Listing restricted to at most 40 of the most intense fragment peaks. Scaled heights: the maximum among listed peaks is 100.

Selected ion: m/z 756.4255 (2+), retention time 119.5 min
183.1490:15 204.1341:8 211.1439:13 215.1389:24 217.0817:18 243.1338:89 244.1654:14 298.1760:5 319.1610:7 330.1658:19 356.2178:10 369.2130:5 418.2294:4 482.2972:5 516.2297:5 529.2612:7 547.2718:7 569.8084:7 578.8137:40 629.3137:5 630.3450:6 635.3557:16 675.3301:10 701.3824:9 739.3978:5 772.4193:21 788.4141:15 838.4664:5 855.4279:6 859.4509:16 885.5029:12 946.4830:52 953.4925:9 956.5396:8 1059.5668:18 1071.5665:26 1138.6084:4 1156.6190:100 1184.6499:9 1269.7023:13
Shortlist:
- IELPLSALQEVDGK 90%
Formula: C67H114N16O23; Precursor mass error: +8.0 ppm; Share of listed intensity explained: 74%; Backbone bonds with an ion: 11 of 13; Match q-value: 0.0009; Residues the ladder does not order: I1-E2, G13-K14
Peak labels: LP-CO internal at 183.1490 | y2 at 204.1341 | LP internal at 211.1439 | a2 at 215.1389 | b2 at 243.1338 | PLS internal at 298.1760 | y3 at 319.1610 | b3 at 356.2178 | PLSA internal at 369.2130 | y4 at 418.2294 | PLSAL internal at 482.2972 | y5-H2O at 529.2612 | y5 at 547.2718 | y11-H2O²⁺ at 569.8084 | y11²⁺ at 578.8137 | y12²⁺ at 635.3557 | y6 at 675.3301 | y7 at 788.4141 | y8 at 859.4509 | y9 at 946.4830 | y10 at 1059.5668 | y11-H2O at 1138.6084 | y11 at 1156.6190 | y12 at 1269.7023

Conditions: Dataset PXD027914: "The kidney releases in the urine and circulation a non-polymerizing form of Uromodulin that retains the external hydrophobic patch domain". The digestion used trypsin. Fragment ions were generated by HCD.